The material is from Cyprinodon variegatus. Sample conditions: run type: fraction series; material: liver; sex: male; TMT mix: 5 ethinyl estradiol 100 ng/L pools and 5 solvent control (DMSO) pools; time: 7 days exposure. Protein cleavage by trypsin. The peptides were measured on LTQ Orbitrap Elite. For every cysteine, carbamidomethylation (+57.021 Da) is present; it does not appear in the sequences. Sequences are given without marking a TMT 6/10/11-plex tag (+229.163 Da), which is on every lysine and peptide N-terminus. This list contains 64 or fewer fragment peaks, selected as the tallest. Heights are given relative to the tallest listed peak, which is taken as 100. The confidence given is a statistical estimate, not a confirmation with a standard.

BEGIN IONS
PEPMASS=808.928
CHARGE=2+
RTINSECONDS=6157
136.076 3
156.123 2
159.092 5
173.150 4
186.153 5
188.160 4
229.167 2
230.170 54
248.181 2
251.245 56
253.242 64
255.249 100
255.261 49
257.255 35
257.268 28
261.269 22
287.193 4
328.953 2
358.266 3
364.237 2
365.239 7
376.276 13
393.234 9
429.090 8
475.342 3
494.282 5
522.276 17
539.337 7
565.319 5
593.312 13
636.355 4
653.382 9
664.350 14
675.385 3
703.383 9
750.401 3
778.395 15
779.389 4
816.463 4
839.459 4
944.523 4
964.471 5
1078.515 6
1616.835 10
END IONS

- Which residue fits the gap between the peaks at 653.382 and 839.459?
  The peaks are 186.077 apart, matching tryptophan (W) with residue mass 186.079.

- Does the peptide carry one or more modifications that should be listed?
  No, nothing to report.

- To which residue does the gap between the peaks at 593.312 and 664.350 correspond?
  The spacing comes out at 71.038. That corresponds to alanine (A), residue mass 71.037.

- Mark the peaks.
  376.276: y1 +K | 539.337: y2 +Y | 653.382: y3 +N | 839.459: y4 +W | 393.234: b1 +Y | 522.276: b2 +E | 593.312: b3 +A | 664.350: b4 +A | 778.395: b5 +N | 964.471: b6 +W | 1078.515: b7 +N | 358.266: y1-H2O | 636.355: y3-NH3 | 365.239: a1 | 494.282: a2 | 565.319: a3 | 750.401: a5 | 136.076: immonium Y | 159.092: immonium W | 230.170: intact tag

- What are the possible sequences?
  YEAANWNYK
Probability: 99%

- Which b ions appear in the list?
  b1, b2, b3, b4, b5, b6 and b7.

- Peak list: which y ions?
  y1, y2, y3 and y4.

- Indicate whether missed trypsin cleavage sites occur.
  Missed sites: 0.